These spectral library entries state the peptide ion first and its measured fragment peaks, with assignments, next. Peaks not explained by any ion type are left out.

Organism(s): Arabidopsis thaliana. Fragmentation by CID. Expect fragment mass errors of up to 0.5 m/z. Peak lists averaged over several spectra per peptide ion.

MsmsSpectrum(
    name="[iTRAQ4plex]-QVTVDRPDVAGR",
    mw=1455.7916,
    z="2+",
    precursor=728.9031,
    peaks=[(402.32,63,"y4+"),(403.30,8,"y4+ isotope"),(455.30,7,"b3-H2O+"),(517.29,4,"y5+"),(572.36,6,"b4+"),(597.39,3,"y6-NH3+"),(614.33,32,"y6+"),(615.34,8,"y6+ isotope"),(687.42,83,"b5+"),(688.42,21,"b5+ isotope"),(720.18,66,"parent-H2O++"),(752.46,10,"y7-H2O+"),(753.42,13,"y7-NH3+"),(754.39,4,"y7-NH3+ isotope"),(770.47,66,"y7+"),(771.45,20,"y7+ isotope"),(825.55,2,"b6-H2O+"),(826.51,2,"b6-NH3+"),(843.51,11,"b6+"),(844.50,4,"b6+ isotope"),(868.46,4,"y8-NH3+"),(885.60,3,"y8+"),(886.57,1,"y8+ isotope"),(967.54,2,"y9-NH3+"),(1038.56,4,"b8-NH3+"),(1055.52,100,"b8+"),(1056.53,44,"b8+ isotope"),(1068.56,4,"y10-NH3+"),(1069.54,2,"y10-NH3+ isotope"),(1154.61,3,"b9+"),(1155.59,2,"b9+ isotope"),(1184.72,2,"y11+"),(1225.74,2,"b10+"),(1282.64,8,"b11+"),(1283.65,5,"b11+ isotope")]
)
Confidence: secure

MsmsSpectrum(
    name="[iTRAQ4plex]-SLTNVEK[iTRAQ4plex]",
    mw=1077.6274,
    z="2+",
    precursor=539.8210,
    peaks=[(232.29,2,"b1+"),(291.32,9,"y1+"),(420.36,5,"y2+"),(428.33,3,"b3-H2O+"),(519.32,5,"y3+"),(520.41,1,"y3+ isotope"),(530.54,100,"parent-H2O++"),(560.32,5,"b4+"),(561.31,1,"b4+ isotope"),(633.41,7,"y4+"),(634.41,2,"y4+ isotope"),(659.44,7,"b5+"),(660.41,2,"b5+ isotope"),(734.45,10,"y5+"),(735.46,3,"y5+ isotope"),(788.45,7,"b6+"),(789.44,3,"b6+ isotope"),(847.54,6,"y6+"),(848.56,3,"y6+ isotope")]
)
Confidence: secure